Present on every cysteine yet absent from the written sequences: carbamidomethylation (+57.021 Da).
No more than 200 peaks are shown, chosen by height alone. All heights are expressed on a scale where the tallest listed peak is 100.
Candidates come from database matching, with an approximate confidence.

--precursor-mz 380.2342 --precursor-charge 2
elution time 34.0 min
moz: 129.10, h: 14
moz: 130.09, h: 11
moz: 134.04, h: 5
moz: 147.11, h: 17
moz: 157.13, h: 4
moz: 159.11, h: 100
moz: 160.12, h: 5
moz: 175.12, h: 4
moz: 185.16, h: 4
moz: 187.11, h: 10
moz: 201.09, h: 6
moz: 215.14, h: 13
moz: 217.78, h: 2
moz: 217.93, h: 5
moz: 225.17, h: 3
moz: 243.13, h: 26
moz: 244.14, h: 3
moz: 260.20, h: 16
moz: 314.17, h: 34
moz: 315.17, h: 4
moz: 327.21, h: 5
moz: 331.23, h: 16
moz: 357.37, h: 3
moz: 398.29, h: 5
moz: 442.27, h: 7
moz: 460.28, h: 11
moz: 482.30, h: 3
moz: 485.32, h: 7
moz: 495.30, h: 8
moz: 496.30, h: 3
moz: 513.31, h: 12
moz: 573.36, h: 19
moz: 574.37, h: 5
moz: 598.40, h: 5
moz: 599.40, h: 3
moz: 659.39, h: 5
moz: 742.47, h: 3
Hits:
  SVIEALK (confidence 99%)
Mods: none; Elemental formula: C34H62N8O11; Calculated monoisotopic mass: 758.4538 Da; Precursor mass error: +0.1 ppm; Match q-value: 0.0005; Measured neutral mass: 758.454 Da; Stretches of unproven order: S1-V2
Fragment annotation: 129.10 = y1-H2O, 130.09 = y1-NH3, 147.11 = y1, 159.11 = a2, 160.12 = a2 13C, 187.11 = b2, 201.09 = internal EA, 215.14 = internal IE-CO, 243.13 = internal IE, 244.14 = internal IE 13C, 260.20 = y2, 314.17 = internal IEA, 315.17 = internal IEA 13C, 331.23 = y3, 442.27 = y4-H2O, 460.28 = y4, 573.36 = y5, 574.37 = y5 13C

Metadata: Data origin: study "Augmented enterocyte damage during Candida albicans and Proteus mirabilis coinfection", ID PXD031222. Species in the dataset: Candida albicans and Proteus mirabilis HI4320. Conditions of this sample: strain: HI4320; medium: KBM cell culture medium; treatment: none (unconditioned medium); time: 5 h. The digestion used trypsin. MS used: Q Exactive HF.